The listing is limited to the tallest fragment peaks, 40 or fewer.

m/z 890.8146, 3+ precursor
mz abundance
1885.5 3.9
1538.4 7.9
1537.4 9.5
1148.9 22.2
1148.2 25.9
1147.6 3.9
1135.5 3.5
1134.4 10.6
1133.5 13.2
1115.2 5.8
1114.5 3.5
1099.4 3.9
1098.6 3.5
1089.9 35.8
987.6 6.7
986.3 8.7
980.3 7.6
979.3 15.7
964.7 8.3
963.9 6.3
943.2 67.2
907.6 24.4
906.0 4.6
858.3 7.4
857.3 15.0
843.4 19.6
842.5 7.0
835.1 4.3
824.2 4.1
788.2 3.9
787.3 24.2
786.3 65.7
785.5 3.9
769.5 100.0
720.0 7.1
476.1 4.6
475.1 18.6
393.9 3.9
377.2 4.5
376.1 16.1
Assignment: [TMT6plex]-FVC[Carbamidomethyl]MLVTEDNVFEAPTLVK[TMT6plex]
Chance of being right: 0.99
Modifications: a TMT 6/10/11-plex tag on the N-terminus, carbamidomethylation on C3 and a TMT 6/10/11-plex tag on K19
Elemental formula: C116[13C]8H198N24[15N]2O34S2
Bonds covered: 10 of 18
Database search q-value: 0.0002
Protein: CD166 antigen (Alcam, Q61490)
Protein positions: 111-129
Taxon: Mus musculus
Precursor neutral mass: 2669.422 Da
Identified fragments:
mz,ion
376.1,y1
475.1,y2
476.1,b2
720.0,b10²⁺
769.5,b11²⁺
786.3,y5
787.3,y5 M+1
857.3,y6
858.3,y6 M+1
907.6,b13²⁺
943.2,b14²⁺
979.3,b6
980.3,b6 M+1
986.3,y7
1089.9,b17-H2O²⁺ or b17-NH3²⁺
1133.5,y8
1134.4,y8 M+1
1147.6,y18²⁺
1148.2,b18²⁺
1537.4,b11
1538.4,b11 M+1

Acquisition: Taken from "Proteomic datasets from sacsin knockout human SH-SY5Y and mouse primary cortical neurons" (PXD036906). Sample origin: Mus musculus. Digestion: trypsin. Fragmentation by CID. Low-resolution MS/MS; allow 0.5 m/z on fragment masses.